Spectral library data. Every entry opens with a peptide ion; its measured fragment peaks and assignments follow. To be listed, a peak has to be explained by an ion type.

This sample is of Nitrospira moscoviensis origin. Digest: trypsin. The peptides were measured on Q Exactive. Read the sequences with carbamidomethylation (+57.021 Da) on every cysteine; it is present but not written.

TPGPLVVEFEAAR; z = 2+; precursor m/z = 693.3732
102.055 (9.9) "imm E"
120.080 (28.0) "imm F"
127.087 (19.0) "int PG-CO"
155.081 (46.3) "int PG"
158.092 (16.0) "y1-NH3"
171.112 (55.4) "a2"
175.118 (70.0) "y1"
183.149 (21.7) "int PL-CO"
199.106 (22.5) "b2"
211.143 (25.4) "int PL"
238.119 (15.4) "b3-H2O"
246.156 (14.0) "y2"
252.134 (7.7) "int PGP"
256.129 (10.2) "b3"
268.164 (30.5) "int GPL"
310.211 (15.4) "int PLV"
317.192 (13.0) "y3"
365.217 (21.2) "int PGPL"
367.233 (6.4) "int GPLV"
446.233 (7.0) "y4"
448.252 (5.9) "b5-H2O"
464.284 (9.1) "int PGPLV"
565.811 (15.5) "y10^2+"
593.301 (23.5) "y5"
594.314 (8.5) "y11^2+"
642.850 (10.0) "y12^2+"
722.341 (40.8) "y6"
821.412 (100.0) "y7"
920.476 (63.7) "y8"
1033.554 (18.0) "y9"
1130.604 (18.3) "y10"
1187.638 (51.9) "y11"
ID confidence: 99%

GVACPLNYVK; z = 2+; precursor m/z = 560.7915
84.081 (16.1) "imm K-NH3"
86.097 (21.4) "imm L/I"
129.102 (100.0) "a2"
130.086 (5.7) "y1-NH3"
133.042 (25.9) "imm C(cam)"
136.075 (12.4) "imm Y"
147.112 (14.4) "y1"
157.096 (51.1) "b2"
183.148 (6.0) "int PL-CO"
200.138 (6.0) "a3"
204.079 (12.4) "int AC-CO"
210.122 (2.4) "b3-H2O"
211.142 (6.5) "int PL"
228.133 (17.1) "b3"
228.168 (2.0) "y2-H2O"
232.073 (15.1) "int AC"
246.181 (4.7) "y2"
250.117 (3.1) "int NY-CO"
278.112 (4.3) "int NY"
325.185 (19.9) "int PLN"
367.214 (6.1) "y6^2+"
371.170 (2.6) "int CPL"
377.179 (4.9) "int NYV"
409.242 (6.2) "y3"
447.229 (2.0) "y7^2+"
485.214 (1.9) "b5"
488.248 (16.6) "int PLNY"
506.259 (2.2) "y4-NH3"
523.285 (10.4) "y4"
587.317 (5.9) "int PLNYV"
636.370 (4.1) "y5"
716.390 (2.8) "y6-NH3"
733.420 (43.0) "y6"
876.418 (2.4) "y7-NH3"
893.454 (5.4) "y7"
964.489 (4.9) "y8"
ID confidence: 99%

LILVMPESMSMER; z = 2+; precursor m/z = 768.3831
175.118 (24.7) "y1"
185.164 (20.8) "int LV-CO"
199.107 (4.1) "int PE-CO"
199.180 (76.3) "a2"
213.159 (22.6) "int LV"
227.102 (6.4) "int PE"
227.174 (99.0) "b2"
231.115 (4.2) "int VM"
314.133 (4.9) "int PES"
326.242 (10.2) "int ILV"
340.258 (48.2) "b3"
344.199 (11.0) "int LVM"
411.333 (7.4) "a4"
439.327 (9.6) "b4"
483.702 (9.5) "y8^2+"
740.302 (16.8) "y6"
869.345 (5.6) "y7"
949.368 (4.5) "y8-NH3"
966.396 (100.0) "y8"
1097.437 (42.7) "y9"
1196.505 (20.9) "y10"
1309.584 (15.5) "y11"
ID confidence: 99%